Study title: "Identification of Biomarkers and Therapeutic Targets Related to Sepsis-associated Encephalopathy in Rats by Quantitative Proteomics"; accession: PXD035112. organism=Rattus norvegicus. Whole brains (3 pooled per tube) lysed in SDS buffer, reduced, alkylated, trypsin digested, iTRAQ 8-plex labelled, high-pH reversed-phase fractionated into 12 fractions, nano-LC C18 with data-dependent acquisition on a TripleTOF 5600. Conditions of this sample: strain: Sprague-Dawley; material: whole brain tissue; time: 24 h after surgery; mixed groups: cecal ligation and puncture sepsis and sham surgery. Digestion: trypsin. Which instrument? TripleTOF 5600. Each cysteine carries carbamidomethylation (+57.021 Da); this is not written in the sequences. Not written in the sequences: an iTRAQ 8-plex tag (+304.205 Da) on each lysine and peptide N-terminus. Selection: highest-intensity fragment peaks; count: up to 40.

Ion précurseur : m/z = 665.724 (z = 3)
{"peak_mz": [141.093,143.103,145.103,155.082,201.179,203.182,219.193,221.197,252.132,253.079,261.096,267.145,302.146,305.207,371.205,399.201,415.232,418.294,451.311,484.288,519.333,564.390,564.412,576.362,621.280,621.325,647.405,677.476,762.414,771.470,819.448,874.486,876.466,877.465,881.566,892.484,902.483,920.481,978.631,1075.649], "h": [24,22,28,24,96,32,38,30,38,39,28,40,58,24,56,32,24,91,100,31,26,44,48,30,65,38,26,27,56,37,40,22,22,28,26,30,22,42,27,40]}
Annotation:
y1+ 451.311
y2+ 564.412
y3+ 677.476
y5+ 881.566
y6+ 978.631
b1+ 418.294
b2+ 519.333
b3+ 576.362
b4+ 647.405
b5+ 762.414
b6+ 819.448
b7+ 920.481
b7-H2O+ 902.483
int. PPG 252.132
int. PGF 302.146
int. PPGF 399.201
int. PGFL 415.232
Sequences that fit:
#1 LTGADGTPPGFLLK: 99%
Modifications: only the fixed ones
Elemental formula: C78[13C]14H151N21[15N]2O25
Calculated monoisotopic mass: 1994.1662 Da
Matched intensity: 46%
Cleavages seen: 12 of 13
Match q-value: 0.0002
Protein: Mitochondrial 2-oxoglutarate/malate carrier protein (Slc25a11, P97700)
Residues: 109-122
Observed mass: 1994.150 Da
Stretches of unproven order: G10-F11